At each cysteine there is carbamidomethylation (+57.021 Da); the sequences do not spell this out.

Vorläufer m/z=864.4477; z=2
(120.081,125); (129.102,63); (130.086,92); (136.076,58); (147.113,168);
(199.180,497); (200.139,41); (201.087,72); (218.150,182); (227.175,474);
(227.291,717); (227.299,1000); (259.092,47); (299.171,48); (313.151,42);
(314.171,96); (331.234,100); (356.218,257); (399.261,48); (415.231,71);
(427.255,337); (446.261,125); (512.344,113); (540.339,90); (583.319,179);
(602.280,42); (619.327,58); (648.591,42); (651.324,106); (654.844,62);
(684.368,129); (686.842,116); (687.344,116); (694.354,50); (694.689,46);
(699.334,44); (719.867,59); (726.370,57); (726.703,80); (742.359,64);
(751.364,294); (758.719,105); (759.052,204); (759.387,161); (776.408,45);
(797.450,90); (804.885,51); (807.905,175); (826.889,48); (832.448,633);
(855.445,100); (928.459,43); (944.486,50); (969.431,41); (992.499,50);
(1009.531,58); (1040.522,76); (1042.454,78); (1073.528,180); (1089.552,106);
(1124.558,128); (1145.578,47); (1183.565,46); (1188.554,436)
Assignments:
147.113,y1+
218.150,y2+
331.234,y3+
446.261,y4+
583.319,y5+
684.368,y6+
797.450,y7+
944.486,y8+
1073.528,y9+
1188.554,y10+
651.324,y11++
686.842,y12++
751.364,y13++
807.905,y14++
227.175,b2+
356.218,b3+
427.255,b4+
540.339,b5+
1145.578,b10+
699.334,b12++
129.102,y1-H2O+
130.086,y1-NH3+
200.139,y2-H2O+
1009.531,y9-CH4SO+
1124.558,y10-CH4SO+
619.327,y11-CH4SO++
654.844,y12-CH4SO++
742.359,y13-H2O++
199.180,a2+
399.261,a4+
512.344,a5+
832.448,precursor-CH4SO++
855.445,precursor-H2O++
201.087,internal EA
314.171,internal LEA
687.344,y12++ 13C
Leading candidate: LLEALDEM[+15.9949]LTHDIAK (confident)
Monoisotopic mass: 1726.8811 Da
Explained intensity: 62%
Backbone bonds with an ion: 14 of 14
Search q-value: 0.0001
From protein: EH domain-containing protein 2 (EHD2, Q9NZN4)
Protein's organism: Homo sapiens
Residues the ladder does not order: none

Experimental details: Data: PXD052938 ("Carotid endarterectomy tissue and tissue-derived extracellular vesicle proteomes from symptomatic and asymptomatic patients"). In terms of species, the sample is from Homo sapiens. enzyme=trypsin. The fragmentation method was HCD, and the measurements were made on Orbitrap Exploris 480.